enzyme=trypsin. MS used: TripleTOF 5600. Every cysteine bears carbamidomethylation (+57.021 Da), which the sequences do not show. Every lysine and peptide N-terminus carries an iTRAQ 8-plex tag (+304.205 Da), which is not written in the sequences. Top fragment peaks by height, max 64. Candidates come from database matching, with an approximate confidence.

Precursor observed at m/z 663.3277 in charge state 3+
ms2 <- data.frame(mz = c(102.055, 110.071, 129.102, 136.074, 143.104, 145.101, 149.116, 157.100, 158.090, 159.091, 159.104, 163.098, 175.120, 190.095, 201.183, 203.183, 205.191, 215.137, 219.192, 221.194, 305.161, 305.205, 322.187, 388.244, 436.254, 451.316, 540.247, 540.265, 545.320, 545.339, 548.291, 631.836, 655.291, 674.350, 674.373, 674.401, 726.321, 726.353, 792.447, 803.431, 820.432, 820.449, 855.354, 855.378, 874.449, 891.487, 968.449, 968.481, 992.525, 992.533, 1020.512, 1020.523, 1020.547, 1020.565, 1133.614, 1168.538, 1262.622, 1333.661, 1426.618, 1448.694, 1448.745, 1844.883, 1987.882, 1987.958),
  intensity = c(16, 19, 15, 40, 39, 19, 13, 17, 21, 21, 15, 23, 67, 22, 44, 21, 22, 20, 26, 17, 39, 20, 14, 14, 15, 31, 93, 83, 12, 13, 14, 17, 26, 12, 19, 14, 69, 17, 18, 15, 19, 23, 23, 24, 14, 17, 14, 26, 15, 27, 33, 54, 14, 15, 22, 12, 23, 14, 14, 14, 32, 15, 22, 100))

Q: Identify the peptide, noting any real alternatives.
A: TREEAELEADSMFR
Probability correct: 99%
Could also be: n/a

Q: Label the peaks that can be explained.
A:
m/z 102.055: imm E
m/z 158.090: y1-NH3
m/z 175.120: y1
m/z 305.161: y2-NH3
m/z 322.187: y2
m/z 540.247: y9-H2O 2+
m/z 540.265: y4
m/z 545.339: b2-NH3
m/z 631.836: b8 2+
m/z 655.291: y5
m/z 674.373: b3-NH3
m/z 726.321: y6
m/z 803.431: b4-NH3
m/z 820.449: b4
m/z 855.378: y7
m/z 874.449: b5-NH3
m/z 891.487: b5
m/z 968.449: y8
m/z 992.533: a6
m/z 1020.523: b6
m/z 1133.614: b7
m/z 1168.538: y10
m/z 1426.618: y12
m/z 1448.694: b10

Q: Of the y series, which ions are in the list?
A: y1, y2, y4, y5, y6, y7, y8, y10 and y12.

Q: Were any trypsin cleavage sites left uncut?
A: 1 left uncut: after R2.

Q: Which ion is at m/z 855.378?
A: You are looking at y7 at m/z 855.378, which corresponds to the last 7 residues (EADSMFR), charge 1+.

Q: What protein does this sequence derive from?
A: Thymidylate kinase-like domain-containing protein (CMPK2, A0ABI7VR26), residues 389 to 402.